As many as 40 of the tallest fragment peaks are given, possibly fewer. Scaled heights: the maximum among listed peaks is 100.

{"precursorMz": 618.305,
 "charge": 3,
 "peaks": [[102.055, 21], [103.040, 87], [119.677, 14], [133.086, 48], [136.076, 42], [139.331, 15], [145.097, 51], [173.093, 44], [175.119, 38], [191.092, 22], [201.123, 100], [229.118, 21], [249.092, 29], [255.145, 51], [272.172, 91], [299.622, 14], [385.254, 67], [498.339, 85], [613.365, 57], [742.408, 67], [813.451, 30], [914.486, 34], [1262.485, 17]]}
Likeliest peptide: DLM[Oxidation]TEYGLTAEDILPR, 99%
Modifications: oxidation on M3
Calculated mass: 1851.8924 Da
Explained intensity: 79%
Bonds covered: 9 of 15
Protein: H-NS histone family protein (H16_B2256, Q0JYY6)
Protein positions: 35-50
Protein's organism: Cupriavidus necator
Observed mass: 1851.893 Da
Residues the ladder does not order: D1-L2, M3-L8
Peak annotations: y1 = 175.12 | y2 = 272.17 | y3 = 385.25 | y4 = 498.34 | y5 = 613.37 | y6 = 742.41 | y7 = 813.45 | y8 = 914.49 | b2 = 229.12 | y2-NH3 = 255.15 | a2 = 201.12 | int TA-CO = 145.10 | int TA = 173.09 | int M[Oxidation]T = 249.09 | imm E = 102.06 | imm Y = 136.08

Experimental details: The sample was sourced from Cupriavidus necator H16. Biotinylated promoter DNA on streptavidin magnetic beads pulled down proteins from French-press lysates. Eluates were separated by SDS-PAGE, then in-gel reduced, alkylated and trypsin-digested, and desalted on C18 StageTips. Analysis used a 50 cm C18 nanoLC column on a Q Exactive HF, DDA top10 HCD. Protease used: trypsin. The measurements were made on Q Exactive HF. Note that fragments of known charge are reported as if singly charged.